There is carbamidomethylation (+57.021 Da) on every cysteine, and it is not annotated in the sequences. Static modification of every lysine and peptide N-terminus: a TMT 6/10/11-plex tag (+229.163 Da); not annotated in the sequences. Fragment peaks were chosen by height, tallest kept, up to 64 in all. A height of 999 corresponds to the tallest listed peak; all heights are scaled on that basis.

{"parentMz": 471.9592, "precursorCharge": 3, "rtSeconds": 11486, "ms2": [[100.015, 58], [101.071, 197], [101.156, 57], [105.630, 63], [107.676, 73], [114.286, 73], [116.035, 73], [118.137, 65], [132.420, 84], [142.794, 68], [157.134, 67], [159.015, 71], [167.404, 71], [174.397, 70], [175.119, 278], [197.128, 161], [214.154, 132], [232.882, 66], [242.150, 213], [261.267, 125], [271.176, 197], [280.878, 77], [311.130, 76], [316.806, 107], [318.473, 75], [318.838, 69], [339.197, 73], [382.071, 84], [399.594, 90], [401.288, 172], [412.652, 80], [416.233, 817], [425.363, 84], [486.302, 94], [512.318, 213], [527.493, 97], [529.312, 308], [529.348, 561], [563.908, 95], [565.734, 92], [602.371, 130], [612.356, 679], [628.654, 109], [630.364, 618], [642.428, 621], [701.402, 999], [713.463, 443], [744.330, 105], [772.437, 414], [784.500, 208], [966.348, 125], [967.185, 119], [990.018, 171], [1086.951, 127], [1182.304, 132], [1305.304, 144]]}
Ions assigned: {"y1": 175.119, "y3": 401.288, "y4": 529.348, "y5": 642.428, "y6": 713.463, "y7": 784.500, "b2": 416.233, "b3": 529.312, "b4": 630.364, "b5": 701.402, "b6": 772.437, "y2-NH3": 271.176, "y4-NH3": 512.318, "b4-H2O": 612.356, "a4": 602.371, "LQ-CO internal": 214.154, "LQ internal": 242.150, "imm Q": 101.071}
Peptide matches:
1. ADLTAALQLLR (confidence 99%)
Calculated monoisotopic mass: 1412.8554 Da; Error: +0.3 ppm; Share of listed intensity explained: 67%; Taxon: Mytilus galloprovincialis; Order not fixed by the main ion series: A1-D2

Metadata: Derived from Mytilus galloprovincialis. Experimental condition: run type: fraction series; material: gills; mixed conditions: control, solvent control (acetone) and TDCPP 10 µg/L at 7 and 28 days; extract: high pH reversed-phase peptide fraction; fraction: fraction 7. Protease: trypsin. Instrument = LTQ Orbitrap Elite.